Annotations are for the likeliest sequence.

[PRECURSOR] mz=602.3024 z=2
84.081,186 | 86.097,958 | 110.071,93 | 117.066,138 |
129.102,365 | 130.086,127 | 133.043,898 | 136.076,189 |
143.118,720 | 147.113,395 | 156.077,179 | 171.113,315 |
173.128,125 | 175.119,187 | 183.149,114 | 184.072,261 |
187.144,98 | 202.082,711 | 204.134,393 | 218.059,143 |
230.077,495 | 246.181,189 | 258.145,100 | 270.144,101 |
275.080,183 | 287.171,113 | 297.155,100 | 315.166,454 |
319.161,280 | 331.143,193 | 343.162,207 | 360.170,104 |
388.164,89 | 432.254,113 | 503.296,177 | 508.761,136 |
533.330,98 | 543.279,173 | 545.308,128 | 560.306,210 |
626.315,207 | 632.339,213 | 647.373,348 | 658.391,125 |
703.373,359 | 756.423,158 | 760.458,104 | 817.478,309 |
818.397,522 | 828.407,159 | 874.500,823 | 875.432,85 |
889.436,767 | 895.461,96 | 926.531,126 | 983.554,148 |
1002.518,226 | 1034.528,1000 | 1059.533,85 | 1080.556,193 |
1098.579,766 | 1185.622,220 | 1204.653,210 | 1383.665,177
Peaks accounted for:
y1 175.119
y4 432.254
y5 503.296
y6 632.339
y7 703.373
y8 818.397
y9 889.436
y10 1002.518
y11 1059.533
b2 202.082
b3 315.166
b2-18 184.072
b3-18 297.155
a1 117.066
a3 287.171
internal ASV 258.145
Imm-L/I 86.097
Best candidate: [+57.0215]-SGLADAEASVAR
Match confidence: 80%
Close rivals: something unlisted (confidence 20%)

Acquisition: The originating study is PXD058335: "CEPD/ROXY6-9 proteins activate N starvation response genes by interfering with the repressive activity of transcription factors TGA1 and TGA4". The sample derives from Arabidopsis thaliana. Experimental condition: strain: Col-0; material: root; treatment: biotin 150 µM, 1 h; extract: streptavidin pull-down of biotinylated proteins. For digestion, trypsin was used. Instrument used: Q Exactive HF. Where isotope peaks gave a fragment's charge, it was converted to its singly charged m/z.